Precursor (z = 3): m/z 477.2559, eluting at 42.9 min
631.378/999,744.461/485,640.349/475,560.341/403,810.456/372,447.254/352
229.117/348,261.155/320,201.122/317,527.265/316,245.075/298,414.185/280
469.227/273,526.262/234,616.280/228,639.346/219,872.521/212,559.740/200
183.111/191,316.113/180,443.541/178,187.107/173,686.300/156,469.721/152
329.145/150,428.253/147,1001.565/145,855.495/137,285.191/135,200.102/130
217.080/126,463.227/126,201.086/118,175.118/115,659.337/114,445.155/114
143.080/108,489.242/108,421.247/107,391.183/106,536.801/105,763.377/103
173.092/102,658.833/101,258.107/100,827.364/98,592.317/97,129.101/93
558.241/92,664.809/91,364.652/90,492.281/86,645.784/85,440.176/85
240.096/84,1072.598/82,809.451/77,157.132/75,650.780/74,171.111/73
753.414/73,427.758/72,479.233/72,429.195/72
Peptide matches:
- LDEAEQLALK(cm)GGK | doubtful, 35%
- LDEAEQIALK(cm)GGK | doubtful, 35%
- something unlisted | doubtful, 30%
Peak identities under the best match:
y1-H2O	129.101
EA-CO internal	173.092
y2-NH3	187.107
EA internal	201.086
a2	201.122
DE-CO internal	217.080
b2	229.117
EQ-H2O internal	240.096
DE internal	245.075
EQ internal	258.107
y3	261.155
DEA internal	316.113
AEQ internal	329.145
y8-NH3(2+)	428.253
b4	429.195
DEAE internal	445.155
y4	447.254
y9-H2O(2+)	492.281
y10(2+)	536.801
b5	558.241
y5	560.341
y11-H2O(2+)	592.317
y6	631.378
y12(2+)	658.833
y12(2+)+i	659.337
b6	686.300
y7	744.461
y8-NH3	855.495
y8	872.521
y9	1001.565
y10	1072.598

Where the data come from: Sample from Sus scrofa. Experimental condition: material: vocal fold; treatment: decellularized. The digestion used trypsin. Mass spectrometer: Orbitrap Fusion.